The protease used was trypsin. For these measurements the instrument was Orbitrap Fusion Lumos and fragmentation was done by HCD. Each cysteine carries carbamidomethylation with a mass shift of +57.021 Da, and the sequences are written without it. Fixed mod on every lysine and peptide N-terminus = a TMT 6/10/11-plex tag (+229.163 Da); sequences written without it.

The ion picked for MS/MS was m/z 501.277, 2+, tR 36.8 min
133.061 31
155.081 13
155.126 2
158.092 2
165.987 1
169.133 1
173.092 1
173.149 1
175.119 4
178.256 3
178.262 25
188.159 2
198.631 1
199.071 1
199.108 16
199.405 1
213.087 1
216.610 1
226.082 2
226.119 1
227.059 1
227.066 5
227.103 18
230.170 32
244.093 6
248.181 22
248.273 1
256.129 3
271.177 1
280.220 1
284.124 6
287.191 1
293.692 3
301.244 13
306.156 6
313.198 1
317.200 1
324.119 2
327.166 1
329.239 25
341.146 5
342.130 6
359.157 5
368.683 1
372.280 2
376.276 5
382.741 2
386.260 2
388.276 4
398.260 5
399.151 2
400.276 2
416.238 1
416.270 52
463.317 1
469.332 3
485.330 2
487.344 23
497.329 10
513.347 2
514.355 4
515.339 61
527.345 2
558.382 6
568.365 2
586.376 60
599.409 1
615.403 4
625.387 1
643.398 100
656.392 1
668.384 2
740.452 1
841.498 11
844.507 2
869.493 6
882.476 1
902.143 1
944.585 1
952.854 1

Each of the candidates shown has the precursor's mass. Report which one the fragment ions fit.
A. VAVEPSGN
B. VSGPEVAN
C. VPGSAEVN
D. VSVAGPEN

D, namely VSVAGPEN. Matched fragment ions of the b and y series: 4 for A, 4 for B, 3 for C and 9 for D.

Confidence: very high
Peak labels: y(1) at 133.061, GP internal at 155.081, PE-CO internal at 199.108, AGP internal at 226.119, PE internal at 227.103, tag ion at 230.170, y(2)-H2O at 244.093, GPE internal at 284.124, a(1) at 301.244, b(1) at 329.239, y(3)-H2O at 341.146, y(3)-NH3 at 342.130, y(3) at 359.157, a(2) at 388.276, b(2)-H2O at 398.260, y(4)-NH3 at 399.151, b(2) at 416.270, a(3) at 487.344, b(3)-H2O at 497.329, b(3) at 515.339, a(4) at 558.382, b(4)-H2O at 568.365, b(4) at 586.376, a(5) at 615.403, b(5)-H2O at 625.387, b(5) at 643.398, b(6) at 740.452, a(7) at 841.498, b(7) at 869.493